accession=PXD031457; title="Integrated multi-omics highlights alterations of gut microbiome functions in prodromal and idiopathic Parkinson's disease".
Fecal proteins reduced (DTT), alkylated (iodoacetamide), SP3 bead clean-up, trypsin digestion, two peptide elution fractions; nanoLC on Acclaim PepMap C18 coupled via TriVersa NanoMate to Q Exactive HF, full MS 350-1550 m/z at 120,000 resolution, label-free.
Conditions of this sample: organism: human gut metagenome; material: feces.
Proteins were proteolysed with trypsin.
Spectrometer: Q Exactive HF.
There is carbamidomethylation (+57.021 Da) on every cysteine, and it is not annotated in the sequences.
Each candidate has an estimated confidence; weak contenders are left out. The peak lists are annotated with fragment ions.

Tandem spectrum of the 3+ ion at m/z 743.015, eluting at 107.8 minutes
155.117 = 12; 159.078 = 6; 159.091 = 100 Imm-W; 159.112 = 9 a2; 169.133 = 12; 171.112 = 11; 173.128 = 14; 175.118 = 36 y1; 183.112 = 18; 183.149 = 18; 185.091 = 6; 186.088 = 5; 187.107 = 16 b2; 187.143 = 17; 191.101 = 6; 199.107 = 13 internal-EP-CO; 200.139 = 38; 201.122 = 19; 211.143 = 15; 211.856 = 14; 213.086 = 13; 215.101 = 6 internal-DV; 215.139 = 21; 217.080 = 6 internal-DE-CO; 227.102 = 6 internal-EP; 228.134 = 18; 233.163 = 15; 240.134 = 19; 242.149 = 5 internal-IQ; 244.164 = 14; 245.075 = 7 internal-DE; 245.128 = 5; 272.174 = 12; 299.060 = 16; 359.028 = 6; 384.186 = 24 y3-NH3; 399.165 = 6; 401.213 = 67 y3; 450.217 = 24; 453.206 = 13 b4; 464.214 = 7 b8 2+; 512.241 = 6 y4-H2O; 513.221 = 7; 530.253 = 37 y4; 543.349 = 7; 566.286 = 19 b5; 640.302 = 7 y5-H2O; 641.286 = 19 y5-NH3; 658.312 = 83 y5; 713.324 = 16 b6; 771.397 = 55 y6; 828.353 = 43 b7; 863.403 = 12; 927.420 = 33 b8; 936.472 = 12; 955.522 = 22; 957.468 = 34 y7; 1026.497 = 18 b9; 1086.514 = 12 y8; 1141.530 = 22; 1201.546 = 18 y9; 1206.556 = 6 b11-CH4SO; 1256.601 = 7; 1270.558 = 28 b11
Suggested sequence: SVEHLM[+15.9949]DVVDEWIQEPER
Certainty: 99%
PTMs: oxidation on M6
Molecular formula: C96H147N25O34S
Bonds covered: 14 of 17
Order not shown by the fragments: S1-V2, E3-H4, P16-E17